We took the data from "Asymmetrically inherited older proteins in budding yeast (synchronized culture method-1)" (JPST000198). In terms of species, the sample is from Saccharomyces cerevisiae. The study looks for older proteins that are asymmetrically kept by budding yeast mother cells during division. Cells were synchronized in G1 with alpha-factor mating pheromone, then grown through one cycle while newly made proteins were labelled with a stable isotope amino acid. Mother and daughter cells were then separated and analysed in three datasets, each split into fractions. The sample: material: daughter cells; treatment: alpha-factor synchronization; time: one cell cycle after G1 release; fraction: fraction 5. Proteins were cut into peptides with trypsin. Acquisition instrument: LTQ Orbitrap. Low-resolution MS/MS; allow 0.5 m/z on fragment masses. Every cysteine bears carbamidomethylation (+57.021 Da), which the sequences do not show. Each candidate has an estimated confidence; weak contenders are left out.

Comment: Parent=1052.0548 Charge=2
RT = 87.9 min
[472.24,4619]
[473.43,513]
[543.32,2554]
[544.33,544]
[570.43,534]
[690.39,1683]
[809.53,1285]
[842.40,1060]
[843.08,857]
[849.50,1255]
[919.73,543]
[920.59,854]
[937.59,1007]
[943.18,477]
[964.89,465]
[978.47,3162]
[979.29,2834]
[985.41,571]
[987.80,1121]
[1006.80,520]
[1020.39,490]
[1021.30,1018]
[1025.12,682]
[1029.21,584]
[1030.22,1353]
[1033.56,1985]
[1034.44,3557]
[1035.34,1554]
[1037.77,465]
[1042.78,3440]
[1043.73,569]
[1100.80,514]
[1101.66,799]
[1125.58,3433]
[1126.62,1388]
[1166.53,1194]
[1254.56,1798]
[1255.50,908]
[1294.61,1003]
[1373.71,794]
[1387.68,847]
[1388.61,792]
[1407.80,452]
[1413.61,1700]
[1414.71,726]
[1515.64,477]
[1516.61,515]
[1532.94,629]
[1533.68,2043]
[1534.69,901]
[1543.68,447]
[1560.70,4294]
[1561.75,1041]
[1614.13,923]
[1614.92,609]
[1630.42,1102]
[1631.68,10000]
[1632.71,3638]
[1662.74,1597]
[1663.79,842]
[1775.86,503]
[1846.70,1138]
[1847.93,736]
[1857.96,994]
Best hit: K[Label:13C(6)]QAIECLEGMQLFAPEVK[Label:13C(6)]
Assignment confidence: moderate
Assigned peaks:
809.53	y7
937.59	y8
1125.58	y10
1254.56	y11
849.50	b7
978.47	b8
1166.53	b10
1294.61	b11
1407.80	b12
1042.78	p-18^2
1126.62	y10 13C
1255.50	y11 13C